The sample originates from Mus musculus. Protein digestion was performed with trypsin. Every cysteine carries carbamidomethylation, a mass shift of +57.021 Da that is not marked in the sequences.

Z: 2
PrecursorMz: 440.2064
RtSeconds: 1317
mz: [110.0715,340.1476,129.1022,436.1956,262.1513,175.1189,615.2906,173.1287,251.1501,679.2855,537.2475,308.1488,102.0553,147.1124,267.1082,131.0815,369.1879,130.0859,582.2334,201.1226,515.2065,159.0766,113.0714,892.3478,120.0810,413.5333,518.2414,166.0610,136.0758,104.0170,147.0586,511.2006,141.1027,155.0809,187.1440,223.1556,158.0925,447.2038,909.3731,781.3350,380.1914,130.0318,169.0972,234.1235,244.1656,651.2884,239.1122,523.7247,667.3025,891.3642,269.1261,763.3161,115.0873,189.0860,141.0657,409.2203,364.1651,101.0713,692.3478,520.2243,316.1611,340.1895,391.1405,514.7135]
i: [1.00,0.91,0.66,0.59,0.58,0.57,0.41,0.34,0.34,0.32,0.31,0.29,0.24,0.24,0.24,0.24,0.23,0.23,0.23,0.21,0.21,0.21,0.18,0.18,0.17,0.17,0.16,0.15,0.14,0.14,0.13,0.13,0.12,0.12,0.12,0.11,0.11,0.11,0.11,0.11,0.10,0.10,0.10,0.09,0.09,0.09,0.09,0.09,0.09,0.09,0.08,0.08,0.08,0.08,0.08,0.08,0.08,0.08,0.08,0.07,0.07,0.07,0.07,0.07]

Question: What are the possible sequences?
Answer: LSPAM[Oxidation]GCK - secure

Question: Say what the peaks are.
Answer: y1-18 at 129.1022, y1-17 at 130.0859, y1 at 147.1124, a2 at 173.1287, b2 at 201.1226, y6-64(2+) at 308.1488, y6(2+) at 340.1476, y3 at 364.1651, y4-64 at 447.2038, y4 at 511.2006, y5-64 at 518.2414, y5 at 582.2334, y6-64 at 615.2906, y6 at 679.2855